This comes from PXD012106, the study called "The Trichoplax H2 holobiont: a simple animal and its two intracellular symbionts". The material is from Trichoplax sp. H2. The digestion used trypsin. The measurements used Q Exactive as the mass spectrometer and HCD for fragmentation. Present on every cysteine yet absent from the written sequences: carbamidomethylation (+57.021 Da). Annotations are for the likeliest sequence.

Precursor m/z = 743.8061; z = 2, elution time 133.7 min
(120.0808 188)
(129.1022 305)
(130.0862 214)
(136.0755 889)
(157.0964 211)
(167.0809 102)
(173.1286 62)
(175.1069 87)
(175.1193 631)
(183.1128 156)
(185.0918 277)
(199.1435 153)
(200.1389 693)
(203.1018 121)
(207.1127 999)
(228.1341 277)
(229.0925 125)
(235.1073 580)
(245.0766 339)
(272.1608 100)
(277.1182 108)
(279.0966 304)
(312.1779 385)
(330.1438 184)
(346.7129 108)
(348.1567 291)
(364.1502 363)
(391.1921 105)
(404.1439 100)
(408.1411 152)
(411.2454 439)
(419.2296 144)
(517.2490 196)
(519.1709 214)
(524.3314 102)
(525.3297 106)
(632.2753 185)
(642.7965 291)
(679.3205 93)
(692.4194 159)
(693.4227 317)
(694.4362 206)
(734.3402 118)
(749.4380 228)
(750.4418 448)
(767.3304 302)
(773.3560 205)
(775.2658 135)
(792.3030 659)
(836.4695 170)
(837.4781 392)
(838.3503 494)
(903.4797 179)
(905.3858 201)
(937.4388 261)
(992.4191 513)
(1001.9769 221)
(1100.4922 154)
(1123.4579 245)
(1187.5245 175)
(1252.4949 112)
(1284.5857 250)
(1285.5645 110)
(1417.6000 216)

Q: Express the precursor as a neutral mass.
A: The calculation (m/z − 1.00728) × 2 returns 1485.598 Da.

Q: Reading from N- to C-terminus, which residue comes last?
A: Arginine, i.e. R.

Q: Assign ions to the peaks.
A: y1 175.1193 | y4 517.2490 | y5 632.2753 | y6 792.3030 | y7 905.3858 | y8 992.4191 | y9 1123.4579 | y10 1252.4949 | b2 235.1073 | b3 364.1502 | a2 207.1127 | immonium F 120.0808

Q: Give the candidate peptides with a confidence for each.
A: SFEMSICDNNNR
P(correct): 99%
Also possible: -

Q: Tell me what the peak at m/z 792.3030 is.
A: Assignment for m/z 792.3030: y6, i.e. the last 6 residues (CDNNNR), charge 1+.